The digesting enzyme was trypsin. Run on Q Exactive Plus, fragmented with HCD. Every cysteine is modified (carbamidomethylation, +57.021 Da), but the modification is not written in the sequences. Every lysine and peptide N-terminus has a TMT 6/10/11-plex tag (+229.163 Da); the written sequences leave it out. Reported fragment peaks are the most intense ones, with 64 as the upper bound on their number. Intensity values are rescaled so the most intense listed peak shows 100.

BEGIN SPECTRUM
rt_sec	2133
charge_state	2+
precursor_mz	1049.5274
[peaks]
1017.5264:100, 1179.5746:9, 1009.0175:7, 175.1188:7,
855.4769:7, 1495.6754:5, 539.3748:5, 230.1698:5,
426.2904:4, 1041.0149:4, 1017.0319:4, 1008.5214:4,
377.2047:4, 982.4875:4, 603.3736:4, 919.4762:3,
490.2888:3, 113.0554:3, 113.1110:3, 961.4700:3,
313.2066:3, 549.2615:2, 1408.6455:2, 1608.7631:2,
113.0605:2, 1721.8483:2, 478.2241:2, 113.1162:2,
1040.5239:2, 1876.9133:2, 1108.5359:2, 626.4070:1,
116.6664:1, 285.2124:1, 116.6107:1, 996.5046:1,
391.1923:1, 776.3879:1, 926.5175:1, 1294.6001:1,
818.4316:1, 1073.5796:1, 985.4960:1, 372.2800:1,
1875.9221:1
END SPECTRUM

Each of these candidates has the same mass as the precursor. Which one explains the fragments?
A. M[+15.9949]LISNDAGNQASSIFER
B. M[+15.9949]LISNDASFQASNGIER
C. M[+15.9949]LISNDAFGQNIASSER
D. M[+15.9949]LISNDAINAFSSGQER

(C)

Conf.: confident, 99%
Labelled peaks: y1 = 175.1188, intact tag = 230.1698, b1 = 377.2047, y3 = 391.1923, b2-CH4SO = 426.2904, y4 = 478.2241, b2 = 490.2888, b3-CH4SO = 539.3748, y5 = 549.2615, b3 = 603.3736, b4-CH4SO = 626.4070, y7 = 776.3879, b6-CH4SO = 855.4769, b6 = 919.4762, b7-CH4SO = 926.5175, y9 = 961.4700, parent-CH4SO^2+ = 1017.5264, parent-H2O^2+ = 1040.5239, parent-NH3^2+ = 1041.0149, b8-CH4SO = 1073.5796, y10 = 1108.5359, y11 = 1179.5746, y12 = 1294.6001, y13 = 1408.6455, y14 = 1495.6754, y15 = 1608.7631, y16 = 1721.8483